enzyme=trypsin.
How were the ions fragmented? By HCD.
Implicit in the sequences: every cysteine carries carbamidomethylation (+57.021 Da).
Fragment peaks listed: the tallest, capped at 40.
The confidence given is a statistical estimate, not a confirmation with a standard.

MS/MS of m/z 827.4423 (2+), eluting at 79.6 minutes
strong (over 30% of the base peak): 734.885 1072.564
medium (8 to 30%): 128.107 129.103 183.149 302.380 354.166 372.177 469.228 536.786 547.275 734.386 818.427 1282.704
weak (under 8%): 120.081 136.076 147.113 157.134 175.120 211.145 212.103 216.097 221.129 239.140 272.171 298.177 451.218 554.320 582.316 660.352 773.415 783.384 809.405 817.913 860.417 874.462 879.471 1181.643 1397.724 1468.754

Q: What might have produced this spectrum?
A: {"(ac)-LTDPIPTTETSIAPR": 0.90}

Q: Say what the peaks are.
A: y1 at 175.120, y2 at 272.171, y7 at 773.415, y8 at 874.462, y10 at 1072.564, y10 2+ at 536.786, y12 at 1282.704, y13 at 1397.724, b3 at 372.177, b4 at 469.228, b5 at 582.316, b2-H2O at 239.140, b3-H2O at 354.166, b4-H2O at 451.218, a1 at 128.107, a5 at 554.320, p-H2O 2+ at 818.427, internal PI-CO at 183.149, internal PI at 211.145

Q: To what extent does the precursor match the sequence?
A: Calculated m/z 827.4383 implies an error of +4.8 ppm.

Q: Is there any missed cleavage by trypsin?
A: None present.

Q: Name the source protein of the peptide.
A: AP2-associated protein kinase 1 (AAK1, Q2M2I8), residues 353 to 367.